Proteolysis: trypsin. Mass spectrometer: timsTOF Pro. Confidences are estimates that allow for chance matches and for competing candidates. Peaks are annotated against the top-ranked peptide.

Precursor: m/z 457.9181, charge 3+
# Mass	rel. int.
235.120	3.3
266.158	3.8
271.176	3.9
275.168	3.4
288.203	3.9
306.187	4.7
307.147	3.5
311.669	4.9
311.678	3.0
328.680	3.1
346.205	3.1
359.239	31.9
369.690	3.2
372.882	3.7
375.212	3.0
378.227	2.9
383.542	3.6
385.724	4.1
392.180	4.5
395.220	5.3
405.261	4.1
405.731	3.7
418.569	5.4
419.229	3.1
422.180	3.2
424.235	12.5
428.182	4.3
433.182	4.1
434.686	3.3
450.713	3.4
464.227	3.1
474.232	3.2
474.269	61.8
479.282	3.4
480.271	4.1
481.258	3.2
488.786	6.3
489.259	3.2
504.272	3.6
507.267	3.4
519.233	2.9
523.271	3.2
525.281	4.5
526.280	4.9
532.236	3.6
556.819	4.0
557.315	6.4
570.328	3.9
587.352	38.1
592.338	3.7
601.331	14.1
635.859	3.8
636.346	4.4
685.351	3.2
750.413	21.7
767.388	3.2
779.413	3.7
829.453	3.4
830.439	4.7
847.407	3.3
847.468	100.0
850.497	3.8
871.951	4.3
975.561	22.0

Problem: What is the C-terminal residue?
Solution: R, arginine.

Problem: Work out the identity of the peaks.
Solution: 288.203 = y2 +IR | 359.239 = y3 +A | 474.269 = y4 +D | 587.352 = y5 +L | 750.413 = y6 +Y | 847.468 = y7 +P | 424.235 = y7(2+) | 975.561 = y8 +K | 556.819 = y9(2+) +H | 592.338 = y10(2+) +A | 635.859 = y11(2+) +S | 525.281 = b5 | 311.669 = b6(2+) +P | 271.176 = y2-NH3 | 570.328 = y5-NH3 | 829.453 = y7-H2O | 830.439 = y7-NH3 | 479.282 = y8-H2O(2+) | 507.267 = b5-H2O | 767.388 = b7-H2O | 392.180 = YLD internal | 526.280 = HKPY internal

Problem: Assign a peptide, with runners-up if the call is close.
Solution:
1) TSAHKPYLDAIR (99%)